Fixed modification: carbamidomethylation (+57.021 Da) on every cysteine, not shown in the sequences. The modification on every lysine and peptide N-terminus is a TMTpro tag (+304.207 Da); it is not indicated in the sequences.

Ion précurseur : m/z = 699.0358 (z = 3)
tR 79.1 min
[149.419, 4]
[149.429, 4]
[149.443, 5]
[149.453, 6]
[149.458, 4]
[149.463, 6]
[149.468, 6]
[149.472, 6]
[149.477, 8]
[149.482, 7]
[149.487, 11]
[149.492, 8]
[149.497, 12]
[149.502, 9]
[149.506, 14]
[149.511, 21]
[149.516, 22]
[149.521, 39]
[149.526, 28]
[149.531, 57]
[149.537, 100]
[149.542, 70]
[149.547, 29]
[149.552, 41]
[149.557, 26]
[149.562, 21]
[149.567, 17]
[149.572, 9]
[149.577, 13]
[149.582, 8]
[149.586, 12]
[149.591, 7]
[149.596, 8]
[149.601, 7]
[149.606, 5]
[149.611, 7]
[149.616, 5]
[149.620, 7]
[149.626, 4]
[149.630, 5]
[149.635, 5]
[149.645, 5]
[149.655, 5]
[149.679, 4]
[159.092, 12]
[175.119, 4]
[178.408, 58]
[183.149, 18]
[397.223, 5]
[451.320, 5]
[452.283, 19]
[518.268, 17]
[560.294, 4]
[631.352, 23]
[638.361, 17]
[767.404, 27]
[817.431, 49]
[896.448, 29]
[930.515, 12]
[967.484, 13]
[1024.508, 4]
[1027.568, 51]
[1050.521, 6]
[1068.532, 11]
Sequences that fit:
1. FWEEATPIWITNQR, probability 0.99
Monoisotopic mass: 2094.0859 Da; Precursor error: -0.2 ppm; Matched intensity: 27%; Bond coverage: 11 of 13; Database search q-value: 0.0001; Protein's organism: Homo sapiens; Observed mass: 2094.086 Da; Stretches of unproven order: T11-Q13
Matched peaks: y8+ = 1027.568 | y6+ = 817.431 | b4+ = 896.448 | b3+ = 767.404 | y5+ = 631.352 | b1+ = 452.283 | y4+ = 518.268 | b2+ = 638.361 | b5+ = 967.484 | immonium W = 159.092 | y7+ = 930.515 | b6+ = 1068.532 | b6-H2O+ = 1050.521 | int PIW = 397.223 | y1+ = 175.119

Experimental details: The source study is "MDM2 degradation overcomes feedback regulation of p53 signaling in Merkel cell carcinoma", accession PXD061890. Sampled organism(s): Homo sapiens. Digestion protease: trypsin. The instrument was Orbitrap Fusion Lumos, and the fragmentation method was HCD.